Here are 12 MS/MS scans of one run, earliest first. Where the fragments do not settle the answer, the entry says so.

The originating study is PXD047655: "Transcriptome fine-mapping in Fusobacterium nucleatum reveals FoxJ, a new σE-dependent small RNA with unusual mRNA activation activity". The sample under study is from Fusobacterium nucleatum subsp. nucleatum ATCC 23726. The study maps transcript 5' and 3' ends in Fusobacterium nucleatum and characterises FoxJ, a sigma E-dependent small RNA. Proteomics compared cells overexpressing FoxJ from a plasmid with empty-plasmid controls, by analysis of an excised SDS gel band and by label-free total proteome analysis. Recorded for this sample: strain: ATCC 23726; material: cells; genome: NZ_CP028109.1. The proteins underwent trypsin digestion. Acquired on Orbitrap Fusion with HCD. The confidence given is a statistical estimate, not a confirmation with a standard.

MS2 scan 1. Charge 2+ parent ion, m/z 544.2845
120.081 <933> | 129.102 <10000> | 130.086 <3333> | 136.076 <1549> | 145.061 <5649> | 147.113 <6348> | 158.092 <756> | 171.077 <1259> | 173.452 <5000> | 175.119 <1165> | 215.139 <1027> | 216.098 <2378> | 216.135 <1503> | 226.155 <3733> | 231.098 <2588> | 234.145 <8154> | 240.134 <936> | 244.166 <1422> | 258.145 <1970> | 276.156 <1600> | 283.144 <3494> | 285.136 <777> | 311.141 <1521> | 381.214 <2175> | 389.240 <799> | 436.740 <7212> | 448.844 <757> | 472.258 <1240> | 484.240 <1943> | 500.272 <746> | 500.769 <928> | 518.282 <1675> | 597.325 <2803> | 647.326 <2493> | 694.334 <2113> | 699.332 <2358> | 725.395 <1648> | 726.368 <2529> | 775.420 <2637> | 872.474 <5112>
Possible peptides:
1. SGAPKEEIEK (high, 99%)
Molecular formula: C46H78N12O18
Share of listed intensity explained: 64%
From protein: Putative enoyl-[acyl-carrier-protein] reductase II (fabI, D5RC53)
Precursor neutral mass: 1086.554 Da
Order not shown by the fragments: none
Fragment ions: 147.113 y1 +K | 276.156 y2 +E | 389.240 y3 +I | 518.282 y4 +E | 647.326 y5 +E | 775.420 y6 +K | 872.474 y7 +P | 436.740 y7^2 | 472.258 y8^2 +A | 500.769 y9^2 +G | 145.061 b2 +SG | 216.098 b3 +A | 699.332 b7 | 129.102 y1-18 | 130.086 y1-17 | 258.145 y2-18 | 500.272 y4-18 | 226.155 int(PK) | 484.240 int(PKEE) | 597.325 int(PKEEI) | 726.368 int(PKEEIE)

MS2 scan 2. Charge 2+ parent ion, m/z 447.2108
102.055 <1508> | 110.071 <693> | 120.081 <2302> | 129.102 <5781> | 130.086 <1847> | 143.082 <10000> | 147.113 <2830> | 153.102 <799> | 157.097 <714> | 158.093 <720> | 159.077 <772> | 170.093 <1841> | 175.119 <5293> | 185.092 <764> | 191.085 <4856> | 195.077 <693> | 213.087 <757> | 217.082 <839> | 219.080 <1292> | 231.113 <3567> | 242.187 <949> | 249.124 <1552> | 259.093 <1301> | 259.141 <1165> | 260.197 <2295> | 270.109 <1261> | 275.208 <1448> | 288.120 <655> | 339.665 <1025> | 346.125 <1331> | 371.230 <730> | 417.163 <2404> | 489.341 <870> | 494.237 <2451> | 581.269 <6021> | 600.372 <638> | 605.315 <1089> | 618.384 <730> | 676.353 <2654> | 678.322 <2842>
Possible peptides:
1. GGTPSGFDR (high, 99%)
Molecular formula: C37H56N12O14
Share of listed intensity explained: 25%
From protein: ATP-dependent 6-phosphofructokinase (pfkA, Q8RG98)
Precursor neutral mass: 892.407 Da
Order not shown by the fragments: G1-T3, G6-D8
Fragment ions: 175.119 y1 +R | 494.237 y4 +GFD | 581.269 y5 +S | 678.322 y6 +P | 339.665 y6^2 | 158.093 y1-17 | 120.081 imm F

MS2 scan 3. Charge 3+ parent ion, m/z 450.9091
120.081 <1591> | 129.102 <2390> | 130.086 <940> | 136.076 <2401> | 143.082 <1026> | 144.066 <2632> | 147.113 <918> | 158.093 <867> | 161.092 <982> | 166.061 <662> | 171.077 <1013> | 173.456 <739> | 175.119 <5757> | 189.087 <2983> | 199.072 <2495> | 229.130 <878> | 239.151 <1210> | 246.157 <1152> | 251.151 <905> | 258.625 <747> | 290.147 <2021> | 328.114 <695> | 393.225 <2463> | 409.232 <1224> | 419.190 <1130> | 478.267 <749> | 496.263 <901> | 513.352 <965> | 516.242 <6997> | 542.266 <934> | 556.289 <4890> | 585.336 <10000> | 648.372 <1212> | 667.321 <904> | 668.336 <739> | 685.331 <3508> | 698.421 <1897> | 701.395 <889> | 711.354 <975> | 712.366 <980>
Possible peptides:
1. VRITDLHPEDR (high, 99%)
Molecular formula: C57H95N19O19
Share of listed intensity explained: 43%
From protein: 4-hydroxy-3-methylbut-2-enyl diphosphate reductase (ispH, Q8RI52)
Precursor neutral mass: 1349.705 Da
Order not shown by the fragments: V1-D5
Fragment ions: 175.119 y1 +R | 290.147 y2 +D | 419.190 y3 +E | 516.242 y4 +P | 258.625 y4^2 | 585.336 b5 | 698.421 b6 +L | 158.093 y1-17 | 239.151 b2-17 | 120.081 b2-17^2 | 251.151 int(LH)

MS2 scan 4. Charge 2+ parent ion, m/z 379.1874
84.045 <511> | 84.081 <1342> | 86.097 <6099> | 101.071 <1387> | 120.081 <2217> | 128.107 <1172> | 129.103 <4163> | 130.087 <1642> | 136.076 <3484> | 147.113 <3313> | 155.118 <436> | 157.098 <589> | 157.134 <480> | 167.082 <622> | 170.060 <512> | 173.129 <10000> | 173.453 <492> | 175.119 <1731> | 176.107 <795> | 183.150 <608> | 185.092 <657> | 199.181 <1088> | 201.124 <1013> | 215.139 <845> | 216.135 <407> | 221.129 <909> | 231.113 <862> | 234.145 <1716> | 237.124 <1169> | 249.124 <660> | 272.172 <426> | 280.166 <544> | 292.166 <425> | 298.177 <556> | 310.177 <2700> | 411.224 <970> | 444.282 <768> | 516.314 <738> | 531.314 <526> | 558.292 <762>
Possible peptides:
1. (pyro)-QMGSVPR (fairly high, 90%)
Molecular formula: C31H52N10O10S
Share of listed intensity explained: 8%
From protein: Beta-eliminating lyase (tnaA, D5RF17)
Precursor neutral mass: 756.360 Da
Order not shown by the fragments: Q1-V5
Fragment ions: 175.119 y1 +R | 272.172 y2 +P | 221.129 y4-17^2 | 84.045 a1 | 101.071 imm Q

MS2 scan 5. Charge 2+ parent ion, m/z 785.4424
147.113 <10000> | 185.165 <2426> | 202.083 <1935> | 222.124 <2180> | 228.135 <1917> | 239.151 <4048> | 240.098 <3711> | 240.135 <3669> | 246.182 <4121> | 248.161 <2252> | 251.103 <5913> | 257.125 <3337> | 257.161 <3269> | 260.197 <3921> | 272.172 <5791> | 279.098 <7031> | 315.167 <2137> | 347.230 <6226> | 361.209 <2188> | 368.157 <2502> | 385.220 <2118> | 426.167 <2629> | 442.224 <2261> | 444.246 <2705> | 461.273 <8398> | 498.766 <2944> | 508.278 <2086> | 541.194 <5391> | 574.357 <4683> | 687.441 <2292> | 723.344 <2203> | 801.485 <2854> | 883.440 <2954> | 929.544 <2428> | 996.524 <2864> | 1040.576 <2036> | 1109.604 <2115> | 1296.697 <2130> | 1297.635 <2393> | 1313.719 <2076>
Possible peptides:
1. KQQQQQNLLNSLK (high, 99%)
Molecular formula: C66H116N22O22
Share of listed intensity explained: 62%
From protein: Preprotein translocase, YajC subunit (yajC, D5RBU1)
Precursor neutral mass: 1568.870 Da
Order not shown by the fragments: K1-Q2
Fragment ions: 147.113 y1 +K | 260.197 y2 +L | 347.230 y3 +S | 461.273 y4 +N | 574.357 y5 +L | 687.441 y6 +L | 801.485 y7 +N | 929.544 y8 +Q | 1313.719 y11 +QQQ | 257.161 b2 +KQ | 385.220 b3 +Q | 883.440 b7 | 442.224 b7^2 | 996.524 b8 +L | 498.766 b8^2 | 1109.604 b9 +L | 444.246 y4-17 | 1040.576 y9-17 | 1296.697 y11-17 | 239.151 b2-18 | 240.135 b2-17 | 202.083 int(NS) | 228.135 int(NL) | 257.125 int(QQ) | 315.167 int(LNS)

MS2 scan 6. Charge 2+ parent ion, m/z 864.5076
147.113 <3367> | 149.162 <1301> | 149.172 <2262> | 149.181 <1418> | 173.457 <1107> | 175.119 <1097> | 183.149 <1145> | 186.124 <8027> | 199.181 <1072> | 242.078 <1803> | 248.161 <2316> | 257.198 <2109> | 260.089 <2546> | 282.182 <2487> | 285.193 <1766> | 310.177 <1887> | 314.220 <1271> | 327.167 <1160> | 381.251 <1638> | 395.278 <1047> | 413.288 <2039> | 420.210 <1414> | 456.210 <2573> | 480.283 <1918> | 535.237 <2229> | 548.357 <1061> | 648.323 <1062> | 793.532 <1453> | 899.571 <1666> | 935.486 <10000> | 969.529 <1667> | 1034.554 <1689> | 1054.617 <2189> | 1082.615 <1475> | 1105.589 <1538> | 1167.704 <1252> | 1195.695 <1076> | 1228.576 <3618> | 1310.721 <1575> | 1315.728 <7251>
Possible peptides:
1. VGKKPIAVPSGVDFSVK (fairly high, 90%)
Molecular formula: C80H134N20O22
Share of listed intensity explained: 47%
From protein: Large ribosomal subunit protein uL6 (rplF, Q8RIH1)
Precursor neutral mass: 1727.001 Da
Order not shown by the fragments: V1-K3, P5-I6, P9-D13, F14-V16
Fragment ions: 147.113 y1 +K | 480.283 y4 +FSV | 935.486 y9 | 1034.554 y10 +V | 1105.589 y11 +A | 1315.728 y13 +PI | 285.193 b3 +VGK | 413.288 b4 +K | 793.532 b8 | 395.278 b4-18 | 257.198 a3 | 282.182 int(PIA) | 314.220 int(GKK) | 381.251 int(PIAV) | 456.210 int(PSGVD)

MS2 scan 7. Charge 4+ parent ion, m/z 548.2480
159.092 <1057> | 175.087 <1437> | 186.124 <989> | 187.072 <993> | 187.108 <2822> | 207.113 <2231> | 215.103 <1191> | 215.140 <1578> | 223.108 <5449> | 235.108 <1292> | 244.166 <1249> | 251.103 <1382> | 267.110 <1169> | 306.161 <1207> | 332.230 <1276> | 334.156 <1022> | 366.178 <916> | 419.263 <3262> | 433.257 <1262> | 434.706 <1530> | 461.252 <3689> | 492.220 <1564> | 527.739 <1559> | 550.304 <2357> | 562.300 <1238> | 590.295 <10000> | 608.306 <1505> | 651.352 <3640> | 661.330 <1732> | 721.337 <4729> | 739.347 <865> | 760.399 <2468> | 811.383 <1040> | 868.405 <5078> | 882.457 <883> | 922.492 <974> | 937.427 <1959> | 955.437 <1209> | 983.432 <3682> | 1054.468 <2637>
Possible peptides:
1. EIVHEMFSYADGC(cam)TMSGKK (high, 99%)
Molecular formula: C93H144N24O31S3
Share of listed intensity explained: 76%
From protein: Tyrosine phenol-lyase (tpl, Q8RHM6)
Precursor neutral mass: 2188.963 Da
Order not shown by the fragments: E1-E5, F7-Y9, G17-K19
Fragment ions: 332.230 y3 +GKK | 419.263 y4 +S | 550.304 y5 +M | 651.352 y6 +T | 811.383 y7 +C(cam) | 868.405 y8 +G | 434.706 y8^2 | 983.432 y9 +D | 492.220 y9^2 | 1054.468 y10 +A | 527.739 y10^2 | 608.306 b5 | 739.347 b6 +M | 461.252 b4-18 | 590.295 b5-18 | 721.337 b6-18 | 955.437 b8-18 | 215.140 a2 | 186.124 int(GK) | 187.072 int(AD) | 207.113 int(FS-28) | 223.108 int(SY-28) | 235.108 int(FS) | 251.103 int(SY) | 267.110 int(HE) | 366.178 int(VHE)

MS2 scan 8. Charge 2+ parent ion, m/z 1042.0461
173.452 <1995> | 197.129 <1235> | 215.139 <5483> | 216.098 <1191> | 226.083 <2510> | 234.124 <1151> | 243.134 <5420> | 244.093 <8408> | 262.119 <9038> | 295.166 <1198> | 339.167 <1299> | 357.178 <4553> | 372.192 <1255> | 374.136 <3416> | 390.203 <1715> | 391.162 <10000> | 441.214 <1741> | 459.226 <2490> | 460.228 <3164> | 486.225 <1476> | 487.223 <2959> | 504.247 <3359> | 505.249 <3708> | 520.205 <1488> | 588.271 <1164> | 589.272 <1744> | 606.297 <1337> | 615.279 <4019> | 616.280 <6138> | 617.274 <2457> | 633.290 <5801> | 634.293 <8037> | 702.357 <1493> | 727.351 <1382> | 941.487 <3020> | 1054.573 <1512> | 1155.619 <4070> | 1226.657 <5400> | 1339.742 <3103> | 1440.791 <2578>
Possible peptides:
1. IASENQTLATITLQNYFR (fairly high, 90%)
Molecular formula: C92H147N25O30
Share of listed intensity explained: 16%
From protein: Protein translocase subunit SecA (secA, Q8RI93)
Precursor neutral mass: 2082.078 Da
Order not shown by the fragments: I1-Q6, T12-L13, Q14-R18
Fragment ions: 727.351 y5 | 941.487 y7 +TL | 1054.573 y8 +I | 1155.619 y9 +T | 1226.657 y10 +A | 1339.742 y11 +L | 1440.791 y12 +T

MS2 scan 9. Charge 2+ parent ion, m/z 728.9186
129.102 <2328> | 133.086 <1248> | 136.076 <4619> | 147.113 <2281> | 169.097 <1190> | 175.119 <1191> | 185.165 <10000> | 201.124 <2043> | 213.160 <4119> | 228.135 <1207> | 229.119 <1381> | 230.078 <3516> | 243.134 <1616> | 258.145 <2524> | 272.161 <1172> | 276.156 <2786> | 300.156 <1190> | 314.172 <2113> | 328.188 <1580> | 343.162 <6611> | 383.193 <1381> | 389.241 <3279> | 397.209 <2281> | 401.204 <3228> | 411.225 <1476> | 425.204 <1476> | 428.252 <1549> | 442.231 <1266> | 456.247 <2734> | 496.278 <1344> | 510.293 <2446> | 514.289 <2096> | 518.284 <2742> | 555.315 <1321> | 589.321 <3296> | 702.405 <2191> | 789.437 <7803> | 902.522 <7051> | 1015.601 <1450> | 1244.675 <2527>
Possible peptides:
1. VLDNLLSLAEIEK (high, 99%)
Molecular formula: C65H113N15O22
Share of listed intensity explained: 81%
From protein: V-type ATP synthase subunit D (atpD, Q8RI80)
Precursor neutral mass: 1455.823 Da
Order not shown by the fragments: V1-L2
Fragment ions: 147.113 y1 +K | 276.156 y2 +E | 389.241 y3 +I | 518.284 y4 +E | 589.321 y5 +A | 702.405 y6 +L | 789.437 y7 +S | 902.522 y8 +L | 1015.601 y9 +L | 1244.675 y11 +DN | 213.160 b2 +VL | 328.188 b3 +D | 442.231 b4 +N | 555.315 b5 +L | 129.102 y1-18 | 258.145 y2-18 | 425.204 b4-17 | 185.165 a2 | 201.124 int(LS) | 228.135 int(NL) | 229.119 int(LD) | 230.078 int(DN) | 243.134 int(EI) | 272.161 int(SLA) | 314.172 int(LAE) | 343.162 int(LDN) | 401.204 int(SLAE) | 428.252 int(NLLS) | 456.247 int(LDNL)

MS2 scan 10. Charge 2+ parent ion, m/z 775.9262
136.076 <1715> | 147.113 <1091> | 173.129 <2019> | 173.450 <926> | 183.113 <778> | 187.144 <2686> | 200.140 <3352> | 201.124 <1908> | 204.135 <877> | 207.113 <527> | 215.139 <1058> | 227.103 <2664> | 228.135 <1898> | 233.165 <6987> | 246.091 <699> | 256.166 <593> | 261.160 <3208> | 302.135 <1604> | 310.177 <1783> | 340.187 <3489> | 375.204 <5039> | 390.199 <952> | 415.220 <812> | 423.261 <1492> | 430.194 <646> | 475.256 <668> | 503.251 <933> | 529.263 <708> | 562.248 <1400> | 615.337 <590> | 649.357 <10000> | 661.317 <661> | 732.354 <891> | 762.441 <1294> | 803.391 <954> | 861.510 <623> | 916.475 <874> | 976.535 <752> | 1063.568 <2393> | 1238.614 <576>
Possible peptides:
1. FINISDVIPEIYK (high, 99%)
Molecular formula: C74H115N15O21
Share of listed intensity explained: 78%
From protein: Transcription-repair-coupling factor (mfd, D5RE56)
Precursor neutral mass: 1549.838 Da
Order not shown by the fragments: F1-I2, P9-E10
Fragment ions: 147.113 y1 +K | 310.177 y2 +Y | 423.261 y3 +I | 649.357 y5 +PE | 762.441 y6 +I | 861.510 y7 +V | 976.535 y8 +D | 1063.568 y9 +S | 261.160 b2 +FI | 375.204 b3 +N | 233.165 a2 | 173.129 int(IS-28) | 183.113 int(IS-18) | 200.140 int(IN-28) | 201.124 int(IS) | 227.103 int(PE) | 228.135 int(IN) | 302.135 int(SDV) | 340.187 int(IPE) | 415.220 int(ISDV) | 430.194 int(NISD) | 503.251 int(PEIY) | 136.076 imm Y

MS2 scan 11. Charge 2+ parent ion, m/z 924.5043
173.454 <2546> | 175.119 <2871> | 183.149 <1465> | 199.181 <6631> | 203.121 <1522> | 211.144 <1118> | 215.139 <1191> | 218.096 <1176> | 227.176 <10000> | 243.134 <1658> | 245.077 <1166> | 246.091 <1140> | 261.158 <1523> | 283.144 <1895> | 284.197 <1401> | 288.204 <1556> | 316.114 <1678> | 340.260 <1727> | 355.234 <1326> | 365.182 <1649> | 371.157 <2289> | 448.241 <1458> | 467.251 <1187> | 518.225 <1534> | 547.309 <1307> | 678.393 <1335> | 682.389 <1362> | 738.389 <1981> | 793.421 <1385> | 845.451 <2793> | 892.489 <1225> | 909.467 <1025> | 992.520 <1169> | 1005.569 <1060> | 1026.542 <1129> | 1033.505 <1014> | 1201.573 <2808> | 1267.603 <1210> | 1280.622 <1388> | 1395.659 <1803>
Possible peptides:
1. ILILGASFEDELVEATK (fairly high, 90%)
Molecular formula: C84H138N18O28
Share of listed intensity explained: 37%
From protein: Alanine racemase (alr, Q8RGA2)
Precursor neutral mass: 1846.994 Da
Order not shown by the fragments: G5-A6, S7-F8, E9-L12, E14-K17
Fragment ions: 448.241 y4 | 547.309 y5 +V | 1033.505 y9 | 1267.603 y11 +SF | 1395.659 y13 +GA | 227.176 b2 +IL | 340.260 b3 +I | 199.181 a2 | 284.197 int(ILG) | 355.234 int(ILGA)

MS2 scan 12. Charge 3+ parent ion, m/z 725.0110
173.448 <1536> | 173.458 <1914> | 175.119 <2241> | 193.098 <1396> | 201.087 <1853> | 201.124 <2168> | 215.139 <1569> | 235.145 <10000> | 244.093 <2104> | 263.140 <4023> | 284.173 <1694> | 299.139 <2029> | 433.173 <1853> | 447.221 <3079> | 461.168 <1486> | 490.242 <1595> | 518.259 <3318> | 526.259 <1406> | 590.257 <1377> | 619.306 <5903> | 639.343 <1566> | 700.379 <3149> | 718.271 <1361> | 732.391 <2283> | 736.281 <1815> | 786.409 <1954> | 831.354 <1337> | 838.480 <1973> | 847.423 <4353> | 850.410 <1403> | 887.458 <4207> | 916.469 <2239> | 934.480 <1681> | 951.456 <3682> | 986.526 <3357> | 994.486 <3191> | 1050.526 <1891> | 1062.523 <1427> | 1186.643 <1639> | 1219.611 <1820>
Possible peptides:
1. YVIGMDDESLVTFLHMM(ox)R (low, 45%)
2. YVIGMDDESLVTFLHM(ox)MR (low, 45%)
From protein: GTPase Obg (obg, Q8RHS8)
Precursor neutral mass: 2172.011 Da
Fragment ions (best match): 175.119 y1 +R | 590.257 y4 +HMM(ox) | 850.410 y6 +FL | 951.456 y7 +T | 1050.526 y8 +V | 263.140 b2 +YV | 526.259 y4-64 | 639.343 y5-64 | 786.409 y6-64 | 887.458 y7-64 | 986.526 y8-64 | 1186.643 y10-64 | 235.145 a2